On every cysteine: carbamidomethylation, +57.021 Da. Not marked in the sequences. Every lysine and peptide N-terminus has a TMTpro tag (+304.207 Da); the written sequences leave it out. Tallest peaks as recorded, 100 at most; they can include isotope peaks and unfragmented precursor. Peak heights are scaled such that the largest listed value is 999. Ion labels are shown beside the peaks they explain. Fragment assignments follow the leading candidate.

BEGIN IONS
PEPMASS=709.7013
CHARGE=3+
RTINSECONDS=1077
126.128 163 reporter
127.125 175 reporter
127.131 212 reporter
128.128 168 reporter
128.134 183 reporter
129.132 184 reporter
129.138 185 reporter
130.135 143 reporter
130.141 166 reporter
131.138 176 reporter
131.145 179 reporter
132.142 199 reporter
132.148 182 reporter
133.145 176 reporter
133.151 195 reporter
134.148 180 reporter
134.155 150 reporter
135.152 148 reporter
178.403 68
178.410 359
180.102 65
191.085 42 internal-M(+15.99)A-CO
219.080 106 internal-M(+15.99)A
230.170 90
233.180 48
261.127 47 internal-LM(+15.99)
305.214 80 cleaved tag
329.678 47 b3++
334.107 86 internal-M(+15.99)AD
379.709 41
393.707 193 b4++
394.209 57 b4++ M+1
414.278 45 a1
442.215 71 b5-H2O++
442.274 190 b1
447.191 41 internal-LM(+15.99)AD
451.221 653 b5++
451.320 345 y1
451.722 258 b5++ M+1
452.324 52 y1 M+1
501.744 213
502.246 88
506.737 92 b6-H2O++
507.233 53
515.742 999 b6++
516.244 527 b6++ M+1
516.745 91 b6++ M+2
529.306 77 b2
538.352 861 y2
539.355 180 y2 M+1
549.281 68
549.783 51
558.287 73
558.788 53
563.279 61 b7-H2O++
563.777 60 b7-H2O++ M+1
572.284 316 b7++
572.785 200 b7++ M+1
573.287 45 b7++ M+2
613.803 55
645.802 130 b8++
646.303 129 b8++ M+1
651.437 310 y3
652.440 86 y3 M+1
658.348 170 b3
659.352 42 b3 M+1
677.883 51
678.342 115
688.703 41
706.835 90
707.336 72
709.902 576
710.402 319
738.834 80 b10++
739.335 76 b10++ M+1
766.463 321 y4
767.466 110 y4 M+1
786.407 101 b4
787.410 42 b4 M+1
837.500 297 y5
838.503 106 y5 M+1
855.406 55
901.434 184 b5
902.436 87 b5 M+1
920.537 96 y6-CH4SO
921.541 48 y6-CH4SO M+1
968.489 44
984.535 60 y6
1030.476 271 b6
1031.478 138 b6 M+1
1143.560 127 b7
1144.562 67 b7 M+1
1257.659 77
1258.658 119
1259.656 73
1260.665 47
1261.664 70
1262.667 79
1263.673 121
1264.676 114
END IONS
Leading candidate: HSEQDELM(+15.99)ADISK
Estimated probability: 99%
Modifications: oxidation on M8
Monoisotopic mass: 2126.0811 Da
Matched intensity: 78%
Protein match: Melanoma inhibitory activity protein 2 (MIA2, Q96PC5)
Residues: 767-779
Taxon: Homo sapiens
Neutral mass: 2126.082 Da
Order not fixed by the main ion series: none

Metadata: Species of origin: Homo sapiens. Recorded for this sample: strain: HCT116; material: cell lysate; extract: soluble fraction after 48-58 °C heat gradient; multiplexed treatments: water control, O-acetyl-ADP-ribose, ADP-ribose, nicotinamide, NAD, AMP (1 mM each). Digestion of the proteins employed trypsin. Instrument used: Orbitrap Fusion Lumos. Fragmentation used: HCD.